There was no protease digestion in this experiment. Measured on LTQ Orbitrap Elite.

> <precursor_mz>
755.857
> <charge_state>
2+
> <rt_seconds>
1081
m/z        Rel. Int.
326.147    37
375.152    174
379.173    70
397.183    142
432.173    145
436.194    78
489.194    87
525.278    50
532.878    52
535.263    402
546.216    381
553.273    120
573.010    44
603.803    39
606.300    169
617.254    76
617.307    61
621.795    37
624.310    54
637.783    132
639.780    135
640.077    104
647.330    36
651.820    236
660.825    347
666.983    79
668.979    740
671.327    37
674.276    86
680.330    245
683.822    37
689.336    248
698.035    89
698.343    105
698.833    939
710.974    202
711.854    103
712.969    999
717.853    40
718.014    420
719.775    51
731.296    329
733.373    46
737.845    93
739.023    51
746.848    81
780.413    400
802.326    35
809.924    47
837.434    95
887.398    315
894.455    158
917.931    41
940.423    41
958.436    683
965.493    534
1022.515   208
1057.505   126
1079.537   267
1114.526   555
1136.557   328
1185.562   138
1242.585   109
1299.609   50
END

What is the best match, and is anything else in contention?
{"GGPGGAGVARGGAGGGPSGD": "very high"}

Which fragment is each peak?
375.152 = y4, 432.173 = y5 +G, 489.194 = y6 +G, 546.216 = y7 +G, 617.254 = y8 +A, 674.276 = y9 +G, 731.296 = y10 +G, 887.398 = y11 +R, 958.436 = y12 +A, 1057.505 = y13 +V, 1114.526 = y14 +G, 1185.562 = y15 +A, 1242.585 = y16 +G, 621.795 = y16²⁺, 1299.609 = y17 +G, 698.833 = y18²⁺ +P, 326.147 = b5, 397.183 = b6 +A, 553.273 = b8 +GV, 624.310 = b9 +A, 780.413 = b10 +R, 837.434 = b11 +G, 894.455 = b12 +G, 965.493 = b13 +A, 1022.515 = b14 +G, 1079.537 = b15 +G, 1136.557 = b16 +G, 617.307 = b17²⁺ +P, 660.825 = b18²⁺ +S, 689.336 = b19²⁺ +G, 940.423 = y12-H2O, 379.173 = b6-H2O, 436.194 = b7-H2O, 535.263 = b8-H2O, 606.300 = b9-H2O, 651.820 = b18-H2O²⁺, 680.330 = b19-H2O²⁺, 525.278 = a8, 746.848 = p-H2O²⁺

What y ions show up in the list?
y4, y5, y6, y7, y8, y9, y10, y11, y12, y13, y14, y15, y16, y17 and y18.

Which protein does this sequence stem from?
Neurogranin (NRGN, Q92686), residues 59 to 78.

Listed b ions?
b5, b6, b8, b9, b10, b11, b12, b13, b14, b15, b16, b17, b18 and b19.